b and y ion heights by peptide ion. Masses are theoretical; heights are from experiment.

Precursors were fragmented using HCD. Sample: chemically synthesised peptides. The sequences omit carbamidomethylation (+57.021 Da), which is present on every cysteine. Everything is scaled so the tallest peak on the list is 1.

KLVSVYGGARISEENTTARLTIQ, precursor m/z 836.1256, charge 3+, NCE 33
#1 mz:147.076 | I:0.250 | ann:y1
#2 mz:242.186 | I:0.150 | ann:b2
#3 mz:260.160 | I:0.040 | ann:y2
#4 mz:341.255 | I:0.120 | ann:b3
#5 mz:428.287 | I:0.050 | ann:b4
#6 mz:527.355 | I:0.050 | ann:b5
#7 mz:701.430 | I:0.020 | ann:y6
#8 mz:745.404 | I:0.020 | ann:b14++
#9 mz:802.478 | I:0.060 | ann:y7
#10 mz:880.469 | I:0.070 | ann:y16++
#11 mz:903.473 | I:0.080 | ann:b17++
#12 mz:908.979 | I:0.320 | ann:y17++
#13 mz:990.511 | I:0.630 | ann:y18++
#14 mz:1017.569 | I:0.070 | ann:y9
#15 mz:1040.045 | I:0.250 | ann:y19++
#16 mz:1083.561 | I:1.000 | ann:y20++
#17 mz:1124.108 | I:0.080 | ann:b21++
#18 mz:1133.095 | I:0.930 | ann:y21++
#19 mz:1146.611 | I:0.040 | ann:y10
#20 mz:1180.650 | I:0.040 | ann:b22++
#21 mz:1189.637 | I:0.400 | ann:y22++
#22 mz:1362.686 | I:0.040 | ann:y12

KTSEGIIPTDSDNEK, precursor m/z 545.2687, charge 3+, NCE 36
#1 mz:147.113 | I:0.060 | ann:y1
#2 mz:230.150 | I:0.030 | ann:b2
#3 mz:276.155 | I:0.050 | ann:y2
#4 mz:317.182 | I:0.010 | ann:b3
#5 mz:390.198 | I:0.180 | ann:y3
#6 mz:446.225 | I:0.040 | ann:b4
#7 mz:453.196 | I:0.380 | ann:y8++
#8 mz:503.246 | I:0.220 | ann:b5
#9 mz:505.225 | I:0.080 | ann:y4
#10 mz:592.257 | I:0.300 | ann:y5
#11 mz:616.330 | I:1.000 | ann:b6
#12 mz:707.284 | I:0.310 | ann:y6
#13 mz:729.414 | I:0.190 | ann:b7
#14 mz:808.332 | I:0.440 | ann:y7
#15 mz:905.385 | I:0.610 | ann:y8

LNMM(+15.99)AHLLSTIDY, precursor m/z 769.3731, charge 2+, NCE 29
#1 mz:182.081 | I:0.560 | ann:y1
#2 mz:228.134 | I:0.330 | ann:b2
#3 mz:297.108 | I:1.000 | ann:y2
#4 mz:359.175 | I:0.080 | ann:b3
#5 mz:410.192 | I:0.120 | ann:y3
#6 mz:414.199 | I:0.080 | ann:b7++
#7 mz:470.741 | I:0.170 | ann:b8++
#8 mz:511.240 | I:0.030 | ann:y4
#9 mz:514.257 | I:0.070 | ann:b9++
#10 mz:564.781 | I:0.080 | ann:b10++
#11 mz:678.836 | I:0.120 | ann:b12++
#12 mz:714.306 | I:0.210 | ann:b6
#13 mz:827.390 | I:0.420 | ann:b7
#14 mz:940.474 | I:0.600 | ann:b8
#15 mz:1027.506 | I:0.230 | ann:b9
#16 mz:1032.536 | I:0.030 | ann:y9
#17 mz:1128.554 | I:0.260 | ann:b10
#18 mz:1241.638 | I:0.090 | ann:b11
#19 mz:1356.665 | I:0.140 | ann:b12

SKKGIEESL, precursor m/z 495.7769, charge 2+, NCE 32
#1 mz:132.102 | I:0.710 | ann:y1
#2 mz:216.134 | I:0.220 | ann:b2
#3 mz:219.134 | I:1.000 | ann:y2
#4 mz:322.192 | I:0.040 | ann:b6++
#5 mz:344.229 | I:0.100 | ann:b3
#6 mz:348.177 | I:0.030 | ann:y3
#7 mz:386.714 | I:0.160 | ann:b7++
#8 mz:401.251 | I:0.050 | ann:b4
#9 mz:430.230 | I:0.380 | ann:b8++
#10 mz:452.261 | I:0.030 | ann:y8++
#11 mz:514.335 | I:0.210 | ann:b5
#12 mz:643.377 | I:0.300 | ann:b6
#13 mz:772.420 | I:0.500 | ann:b7
#14 mz:775.420 | I:0.400 | ann:y7
#15 mz:859.452 | I:0.420 | ann:b8

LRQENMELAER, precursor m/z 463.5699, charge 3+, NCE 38
#1 mz:175.119 | I:0.740 | ann:y1
#2 mz:244.645 | I:0.010 | ann:y4++
#3 mz:270.192 | I:0.130 | ann:b2
#4 mz:304.162 | I:0.150 | ann:y2
#5 mz:321.172 | I:0.040 | ann:b5++
#6 mz:375.199 | I:0.690 | ann:y3
#7 mz:386.692 | I:0.030 | ann:b6++
#8 mz:398.251 | I:0.100 | ann:b3
#9 mz:488.283 | I:1.000 | ann:y4
#10 mz:527.294 | I:0.330 | ann:b4
#11 mz:617.325 | I:0.460 | ann:y5
#12 mz:641.337 | I:0.810 | ann:b5
#13 mz:748.366 | I:0.080 | ann:y6
#14 mz:772.377 | I:0.150 | ann:b6
#15 mz:901.420 | I:0.110 | ann:b7

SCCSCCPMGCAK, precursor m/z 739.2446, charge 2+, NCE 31
#1 mz:147.113 | I:0.080 | ann:y1
#2 mz:218.150 | I:0.140 | ann:y2
#3 mz:248.070 | I:0.570 | ann:b2
#4 mz:378.181 | I:0.140 | ann:y3
#5 mz:408.101 | I:0.250 | ann:b3
#6 mz:435.202 | I:0.450 | ann:y4
#7 mz:492.182 | I:0.020 | ann:y8++
#8 mz:495.133 | I:0.040 | ann:b4
#9 mz:566.242 | I:0.090 | ann:y5
#10 mz:615.713 | I:0.060 | ann:y10++
#11 mz:655.163 | I:0.020 | ann:b5
#12 mz:663.295 | I:1.000 | ann:y6
#13 mz:695.729 | I:0.040 | ann:y11++
#14 mz:815.194 | I:0.020 | ann:b6
#15 mz:823.326 | I:0.380 | ann:y7
#16 mz:983.357 | I:0.340 | ann:y8
#17 mz:1070.389 | I:0.540 | ann:y9
#18 mz:1230.419 | I:0.500 | ann:y10

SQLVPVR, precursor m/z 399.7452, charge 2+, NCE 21
#1 mz:175.119 | I:0.030 | ann:y1
#2 mz:216.098 | I:0.950 | ann:b2
#3 mz:329.182 | I:0.330 | ann:b3
#4 mz:356.229 | I:0.030 | ann:y6++
#5 mz:371.240 | I:0.610 | ann:y3
#6 mz:428.250 | I:0.060 | ann:b4
#7 mz:470.309 | I:0.410 | ann:y4
#8 mz:583.393 | I:1.000 | ann:y5

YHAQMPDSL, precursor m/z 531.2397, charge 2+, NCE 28
#1 mz:110.071 | I:0.020 | ann:imm. H
#2 mz:132.102 | I:0.580 | ann:y1
#3 mz:219.134 | I:0.380 | ann:y2
#4 mz:301.130 | I:0.270 | ann:b2
#5 mz:334.161 | I:0.020 | ann:y3
#6 mz:372.167 | I:0.160 | ann:b3
#7 mz:422.176 | I:0.020 | ann:b7++
#8 mz:431.214 | I:0.390 | ann:y4
#9 mz:465.692 | I:0.050 | ann:b8++
#10 mz:500.225 | I:0.420 | ann:b4
#11 mz:562.254 | I:0.060 | ann:y5
#12 mz:631.266 | I:1.000 | ann:b5
#13 mz:728.318 | I:0.030 | ann:b6
#14 mz:843.345 | I:0.370 | ann:b7
#15 mz:930.377 | I:0.250 | ann:b8

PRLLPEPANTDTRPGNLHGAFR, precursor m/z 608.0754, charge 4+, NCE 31
#1 mz:175.119 | I:0.103 | ann:y1
#2 mz:240.668 | I:0.052 | ann:b4++
#3 mz:289.195 | I:0.155 | ann:b5++
#4 mz:294.156 | I:0.138 | ann:y5++
#5 mz:322.187 | I:0.052 | ann:y2
#6 mz:353.716 | I:0.155 | ann:b6++
#7 mz:367.245 | I:0.052 | ann:b3
#8 mz:393.224 | I:0.052 | ann:y3
#9 mz:402.242 | I:0.207 | ann:b7++
#10 mz:409.223 | I:0.138 | ann:y11+++
#11 mz:450.246 | I:0.259 | ann:y4
#12 mz:480.329 | I:0.552 | ann:b4
#13 mz:481.248 | I:0.034 | ann:y13+++
#14 mz:519.262 | I:0.103 | ann:y14+++
#15 mz:575.292 | I:0.345 | ann:y16+++
#16 mz:587.305 | I:0.121 | ann:y5
#17 mz:613.331 | I:0.604 | ann:y11++
#18 mz:670.845 | I:0.172 | ann:y12++
#19 mz:706.425 | I:1.000 | ann:b6
#20 mz:721.368 | I:0.345 | ann:y13++
#21 mz:778.390 | I:0.896 | ann:y14++
#22 mz:813.908 | I:0.362 | ann:y15++
#23 mz:862.435 | I:0.517 | ann:y16++
#24 mz:865.453 | I:0.103 | ann:b16++
#25 mz:874.515 | I:0.086 | ann:b8
#26 mz:921.995 | I:0.103 | ann:b17++
#27 mz:968.506 | I:0.052 | ann:y9
#28 mz:988.557 | I:0.069 | ann:b9
#29 mz:1204.632 | I:0.052 | ann:b11

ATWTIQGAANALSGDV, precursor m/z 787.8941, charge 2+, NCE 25
#1 mz:118.086 | I:0.302 | ann:y1
#2 mz:233.113 | I:0.688 | ann:y2
#3 mz:290.135 | I:0.312 | ann:y3
#4 mz:377.167 | I:1.000 | ann:y4
#5 mz:460.219 | I:0.479 | ann:b4
#6 mz:490.251 | I:0.542 | ann:y5
#7 mz:561.288 | I:0.146 | ann:y6
#8 mz:573.303 | I:0.604 | ann:b5
#9 mz:675.331 | I:0.344 | ann:y7
#10 mz:701.362 | I:0.344 | ann:b6
#11 mz:746.368 | I:0.323 | ann:y8
#12 mz:817.405 | I:0.125 | ann:y9
#13 mz:874.427 | I:0.562 | ann:y10
#14 mz:900.457 | I:0.188 | ann:b9
#15 mz:1002.485 | I:0.781 | ann:y11
#16 mz:1085.537 | I:0.927 | ann:b11
#17 mz:1115.569 | I:0.146 | ann:y12
#18 mz:1198.621 | I:0.292 | ann:b12

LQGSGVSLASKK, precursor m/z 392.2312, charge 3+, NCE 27
#1 mz:147.113 | I:0.090 | ann:y1
#2 mz:217.142 | I:0.060 | ann:y4++
#3 mz:242.150 | I:0.260 | ann:b2
#4 mz:273.684 | I:0.100 | ann:y5++
#5 mz:275.208 | I:0.100 | ann:y2
#6 mz:299.171 | I:0.020 | ann:b3
#7 mz:317.200 | I:0.210 | ann:y6++
#8 mz:362.240 | I:0.280 | ann:y3
#9 mz:366.734 | I:0.040 | ann:y7++
#10 mz:395.245 | I:0.170 | ann:y8++
#11 mz:433.277 | I:0.850 | ann:y4
#12 mz:438.761 | I:0.140 | ann:y9++
#13 mz:443.225 | I:0.140 | ann:b5
#14 mz:467.272 | I:0.760 | ann:y10++
#15 mz:531.301 | I:0.160 | ann:y11++
#16 mz:542.293 | I:0.070 | ann:b6
#17 mz:546.361 | I:0.330 | ann:y5
#18 mz:629.325 | I:0.060 | ann:b7
#19 mz:633.393 | I:1.000 | ann:y6
#20 mz:732.461 | I:0.060 | ann:y7
#21 mz:789.483 | I:0.150 | ann:y8
#22 mz:876.515 | I:0.040 | ann:y9
#23 mz:933.536 | I:0.030 | ann:y10